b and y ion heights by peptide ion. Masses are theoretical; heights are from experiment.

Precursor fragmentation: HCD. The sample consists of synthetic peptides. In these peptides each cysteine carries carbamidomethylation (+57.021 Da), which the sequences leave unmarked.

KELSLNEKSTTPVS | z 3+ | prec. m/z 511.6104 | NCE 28
616.330[100] b11(2+)
106.050[25] y1
714.391[19] b13(2+)
302.171[7] y3
571.345[7] b5
664.856[6] b12(2+)
371.229[5] b3
814.430[4] b7
565.806[3] b10(2+)
458.261[2] b4
515.282[2] b9(2+)
685.388[2] b6
205.118[1] y2

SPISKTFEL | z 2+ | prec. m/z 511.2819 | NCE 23
467.766[100] y8(2+)
724.388[94] y6
837.472[71] y7
890.462[43] b8
185.092[41] b2
445.735[36] b8(2+)
132.102[33] y1
298.176[24] b3
419.239[16] y7(2+)
637.356[15] y5
761.419[10] b7
385.208[7] b4
261.145[6] y2
513.303[5] b5
509.261[4] y4
934.524[4] y8
408.213[3] y3
614.351[3] b6

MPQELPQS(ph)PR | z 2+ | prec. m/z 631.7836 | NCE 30
664.281[100] y5
272.172[86] y2
599.286[43] b5
486.202[37] b4
777.365[27] y6
357.159[19] b3
229.101[12] b2
332.644[10] y5(2+)
1131.519[10] y9
906.408[8] y7
439.170[7] y3
175.119[6] y1

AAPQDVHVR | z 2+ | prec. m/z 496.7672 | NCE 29
425.730[100] y7(2+)
625.342[10] y5
850.453[10] y7
753.400[5] y6
461.249[4] y8(2+)
143.081[3] b2
510.315[3] y4
175.119[2] y1
377.204[2] y6(2+)
411.246[2] y3

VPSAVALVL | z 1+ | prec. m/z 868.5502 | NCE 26
638.387[100] b7
737.456[70] b8
525.303[40] b6
355.198[28] b4
454.266[23] b5
769.482[3] y8

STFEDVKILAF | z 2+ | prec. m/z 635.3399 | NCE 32
166.086[100] y1
237.123[50] y2
920.472[42] b8
189.087[34] b2
805.482[25] y7
591.386[24] y5
679.293[22] b6
934.524[20] y8
580.225[18] b5
1033.556[15] b9
690.455[13] y6
1081.593[11] y9
807.388[8] b7
1104.594[7] b10
336.155[5] b3
465.198[5] b4
350.207[3] y3
463.292[2] y4
541.300[2] y9(2+)
460.740[1] b8(2+)

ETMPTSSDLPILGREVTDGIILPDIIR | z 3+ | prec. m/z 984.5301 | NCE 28
995.588[100] y18(2+)
1295.726[83] y24(2+)
1052.130[41] y19(2+)
1196.676[38] y22(2+)
1009.640[33] y9
613.367[26] y5
839.535[24] y7
1153.160[24] y21(2+)
1247.200[24] y23(2+)
231.098[21] b2
833.978[21] y15(2+)
401.287[17] y3
726.451[15] y6
1109.644[15] y20(2+)
890.520[13] y16(2+)
1225.715[8] y11
175.119[6] y1
1124.667[6] y10
947.062[5] y17(2+)
1361.246[5] y25(2+)
362.138[3] b3
1324.783[3] y12
307.187[1] y5(2+)
805.467[1] y14(2+)
952.619[1] y8

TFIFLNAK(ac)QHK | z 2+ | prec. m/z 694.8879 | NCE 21
570.830[100] y9(2+)
1027.568[71] y8
767.416[63] y6
249.123[60] b2
362.207[42] b3
514.288[40] y8(2+)
880.500[39] y7
1140.652[27] y9
509.276[24] b4
653.373[20] y5
582.336[15] y4
622.360[12] b5
412.230[10] y3
644.364[10] y10(2+)
1242.663[9] b10
147.113[8] y1
284.172[8] y2
807.440[6] b7
977.545[3] b8
1105.604[3] b9
440.754[2] y7(2+)
736.403[2] b6

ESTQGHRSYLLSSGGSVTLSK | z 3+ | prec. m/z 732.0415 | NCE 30
922.484[100] y10
580.278[88] b10(2+)
523.736[53] b9(2+)
835.452[47] y9
748.420[44] y8
636.820[38] b11(2+)
234.145[34] y2
1035.568[34] y11
874.968[31] y17(2+)
147.113[16] y1
448.277[16] y4
680.336[16] b12(2+)
777.928[16] y15(2+)
938.997[16] y18(2+)
1159.549[16] b10
824.390[9] b16(2+)
989.521[9] y19(2+)
1148.652[9] y12
347.229[6] y3
691.398[6] y7
723.852[6] b13(2+)
846.457[6] y16(2+)
1046.465[6] b9
640.269[3] b6

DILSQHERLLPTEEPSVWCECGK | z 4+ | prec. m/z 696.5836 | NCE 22
831.428[100] b14(2+)
839.317[66] y6
561.739[58] y9(2+)
923.471[31] b16(2+)
653.238[30] y5
973.005[28] b17(2+)
420.162[27] y6(2+)
766.907[25] b13(2+)
1205.664[12] b10
938.386[10] y7
603.336[9] b10(2+)
493.208[8] y4
1122.471[8] y9
469.697[7] y7(2+)
1025.418[7] y8
702.386[5] b12(2+)
327.123[4] y5(2+)
364.165[4] y3
1066.045[4] b18(2+)
626.260[3] y10(2+)
711.032[3] b18(3+)
204.134[2] y2
229.118[2] b2
554.621[2] b14(3+)
615.983[2] b16(3+)
147.113[1] y1
546.793[1] b9(2+)
586.972[1] b15(3+)
1092.580[1] b9